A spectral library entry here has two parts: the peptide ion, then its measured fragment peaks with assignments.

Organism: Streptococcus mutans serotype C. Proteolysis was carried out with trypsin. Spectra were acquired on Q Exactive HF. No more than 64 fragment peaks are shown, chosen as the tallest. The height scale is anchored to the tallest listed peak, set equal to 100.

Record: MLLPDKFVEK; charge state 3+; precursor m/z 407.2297
m/z 86.0970, intensità 100 [imm L/I]
m/z 104.0532, intensità 60 [imm M]
m/z 110.0716, intensità 6
m/z 120.0809, intensità 30 [imm F]
m/z 129.1024, intensità 36 [y1-H2O]
m/z 130.0866, intensità 14 [y1-NH3]
m/z 136.0759, intensità 5
m/z 147.1134, intensità 18 [y1]
m/z 172.1154, intensità 24
m/z 199.1806, intensità 31
m/z 213.0872, intensità 6 [int PD]
m/z 217.0834, intensità 19
m/z 217.1370, intensità 61 [a2]
m/z 245.1321, intensità 11 [b2]
m/z 258.1457, intensità 14 [y2-H2O]
m/z 276.1571, intensità 5 [y2]
m/z 341.1816, intensità 7 [b6-NH3^2+]
m/z 375.2259, intensità 4 [y3]
m/z 426.2799, intensità 6
m/z 431.7357, intensità 42 [y7^2+]
m/z 460.2558, intensità 4
m/z 488.2576, intensità 17
m/z 522.2913, intensità 11 [y4]
m/z 587.3187, intensità 6 [int PDKFV]
m/z 650.3888, intensità 13 [y5]
m/z 654.3989, intensità 4
m/z 716.3661, intensità 5 [int PDKFVE]
m/z 765.4128, intensità 21 [y6]
m/z 862.4687, intensità 36 [y7]
Posterior probability: 0.99

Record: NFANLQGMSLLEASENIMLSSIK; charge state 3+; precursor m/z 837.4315
m/z 201.1236, intensità 4
m/z 215.1388, intensità 15
m/z 217.0814, intensità 5
m/z 217.1337, intensità 6
m/z 217.2157, intensità 28
m/z 231.0970, intensità 5
m/z 234.1227, intensità 20 [a2]
m/z 242.1481, intensità 4
m/z 243.1348, intensità 7
m/z 262.1179, intensità 20 [b2]
m/z 297.1544, intensità 5
m/z 310.2108, intensità 7
m/z 315.1735, intensità 5
m/z 333.1552, intensità 7 [b3]
m/z 347.2268, intensità 7 [y3]
m/z 401.2118, intensità 5
m/z 423.2428, intensità 5
m/z 434.2606, intensità 24 [y4]
m/z 447.1944, intensità 5 [b4]
m/z 510.2398, intensità 5
m/z 515.2543, intensità 6
m/z 547.3433, intensità 16 [y5]
m/z 560.2782, intensità 15 [b5]
m/z 613.2890, intensità 5
m/z 643.3060, intensità 6
m/z 678.3800, intensità 37 [y6]
m/z 745.3696, intensità 6 [b7]
m/z 748.4274, intensità 5
m/z 791.4697, intensità 8 [y7]
m/z 845.4882, intensità 100
m/z 905.5072, intensità 8 [y8]
m/z 919.4134, intensità 43
m/z 920.4032, intensità 17
m/z 945.4205, intensità 14 [b9-H2O]
m/z 963.4324, intensità 6 [b9]
m/z 1018.4779, intensità 54
m/z 1034.5337, intensità 21
m/z 1045.5924, intensità 18
m/z 1059.4978, intensità 7 [b10-NH3]
m/z 1076.5237, intensità 7 [b10]
m/z 1104.5541, intensità 6 [y10-NH3]
m/z 1121.5918, intensità 26 [y10]
m/z 1122.5682, intensità 20
m/z 1131.5553, intensità 37
m/z 1174.6328, intensità 26 [y11-H2O]
m/z 1192.6138, intensità 24 [y11]
m/z 1245.6423, intensità 6
m/z 1288.7083, intensità 5
m/z 1321.6503, intensità 23 [y12]
m/z 1322.6372, intensità 8
m/z 1459.7504, intensità 17
Posterior probability: 0.90

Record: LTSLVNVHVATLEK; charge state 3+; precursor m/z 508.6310
m/z 110.0714, intensità 55 [imm H]
m/z 115.0500, intensità 6
m/z 117.1025, intensità 5
m/z 120.0808, intensità 72
m/z 125.1072, intensità 9
m/z 129.1022, intensità 100 [y1-H2O]
m/z 130.0862, intensità 57 [y1-NH3]
m/z 136.0758, intensità 25
m/z 142.1223, intensità 48
m/z 143.1178, intensità 7 [int VA-CO]
m/z 147.1123, intensità 50 [y1]
m/z 152.1067, intensità 21
m/z 157.0605, intensità 6
m/z 167.0923, intensità 7
m/z 169.1330, intensità 26
m/z 171.1133, intensità 8 [int VA]
m/z 173.1284, intensità 51 [int SL-CO]
m/z 175.1184, intensità 19
m/z 185.1645, intensità 17 [int LV-CO]
m/z 186.1238, intensità 8 [int VN-CO]
m/z 187.1438, intensità 69 [a2]
m/z 197.1291, intensità 22 [b2-H2O]
m/z 201.1232, intensità 50 [int SL]
m/z 202.0823, intensità 16
m/z 213.1586, intensità 6 [int LV]
m/z 214.1182, intensità 26 [int VN]
m/z 215.1390, intensità 29 [b2]
m/z 219.1491, intensità 6
m/z 233.1634, intensità 7
m/z 237.1334, intensità 19 [y4-NH3^2+]
m/z 240.1348, intensità 7
m/z 258.1445, intensità 20 [y2-H2O]
m/z 260.1969, intensità 6
m/z 276.1570, intensità 8 [y2]
m/z 284.1606, intensità 24 [b3-H2O]
m/z 302.1718, intensità 9 [b3]
m/z 338.1816, intensità 15
m/z 351.1752, intensità 6 [int NVH]
m/z 399.2274, intensità 6 [y7^2+]
m/z 450.2457, intensità 8 [int VNVH]
m/z 460.3018, intensità 16
m/z 467.2238, intensità 6
m/z 505.7851, intensità 9 [y9^2+]
m/z 513.3035, intensità 6
m/z 532.2882, intensità 45
m/z 537.3222, intensità 6
m/z 538.2562, intensità 6
m/z 549.3137, intensità 7
m/z 555.3218, intensità 6 [y10^2+]
m/z 561.3214, intensità 35 [y5]
m/z 585.3066, intensità 9
m/z 651.3444, intensità 15
m/z 655.3695, intensità 8 [y12^2+]
m/z 660.3929, intensità 36 [y6]
m/z 688.3813, intensità 8
m/z 732.3697, intensità 17
m/z 775.3903, intensità 7
m/z 797.4489, intensità 57 [y7]
m/z 845.4634, intensità 7
m/z 846.4435, intensità 6
m/z 890.5181, intensità 8
m/z 896.5092, intensità 23 [y8]
m/z 1010.5588, intensità 46 [y9]
m/z 1109.6323, intensità 14 [y10]
Posterior probability: 0.99